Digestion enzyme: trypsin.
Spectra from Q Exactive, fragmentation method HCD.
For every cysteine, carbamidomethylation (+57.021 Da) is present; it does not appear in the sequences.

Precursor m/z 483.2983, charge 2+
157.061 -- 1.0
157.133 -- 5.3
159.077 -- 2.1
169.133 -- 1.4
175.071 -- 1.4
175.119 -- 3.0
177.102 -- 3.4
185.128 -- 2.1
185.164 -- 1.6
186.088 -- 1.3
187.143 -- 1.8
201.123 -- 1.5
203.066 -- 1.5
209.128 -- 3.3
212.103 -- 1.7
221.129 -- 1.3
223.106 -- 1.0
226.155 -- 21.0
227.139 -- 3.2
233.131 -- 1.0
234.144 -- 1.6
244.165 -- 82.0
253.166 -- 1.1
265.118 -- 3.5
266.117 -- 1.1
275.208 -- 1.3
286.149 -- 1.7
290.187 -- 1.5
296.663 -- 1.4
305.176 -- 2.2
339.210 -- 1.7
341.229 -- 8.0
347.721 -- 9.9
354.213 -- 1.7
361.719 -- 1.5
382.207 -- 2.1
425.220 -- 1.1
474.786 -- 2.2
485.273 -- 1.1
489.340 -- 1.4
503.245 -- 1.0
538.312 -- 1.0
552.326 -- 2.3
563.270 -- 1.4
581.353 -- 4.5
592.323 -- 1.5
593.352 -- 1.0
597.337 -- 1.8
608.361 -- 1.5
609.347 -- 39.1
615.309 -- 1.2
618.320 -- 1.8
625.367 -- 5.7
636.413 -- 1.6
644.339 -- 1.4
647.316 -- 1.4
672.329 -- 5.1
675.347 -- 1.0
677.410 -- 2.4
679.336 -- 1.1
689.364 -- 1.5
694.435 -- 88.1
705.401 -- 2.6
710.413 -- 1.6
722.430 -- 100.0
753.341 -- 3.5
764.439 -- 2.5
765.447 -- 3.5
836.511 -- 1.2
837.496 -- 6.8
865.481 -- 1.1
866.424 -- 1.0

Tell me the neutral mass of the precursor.
964.582 Da, i.e. (m/z − 1.00728) × 2.

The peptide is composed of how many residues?
Length: 9 residues.

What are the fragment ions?
244.165: y2
625.367: y6
185.128: b2
341.229: b3
552.326: b5
609.347: b6
305.176: b6 2+
722.430: b7
361.719: b7 2+
226.155: y2-H2O
227.139: y2-NH3
764.439: y7-NH3
592.323: b6-NH3
296.663: b6-NH3 2+
705.401: b7-NH3
157.133: a2
581.353: a6
694.435: a7
474.786: precursor-NH3 2+
212.103: int(PN)
382.207: int(PNGL)

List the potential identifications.
ALRPNGLPK
Confidence: 95%

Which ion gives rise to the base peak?
The annotation at m/z 722.430 is b7, which stands for the first 7 residues (ALRPNGL), charge 1+.

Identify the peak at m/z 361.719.
Peak m/z 361.719 -> b7 2+: the first 7 residues (ALRPNGL), charge 2+.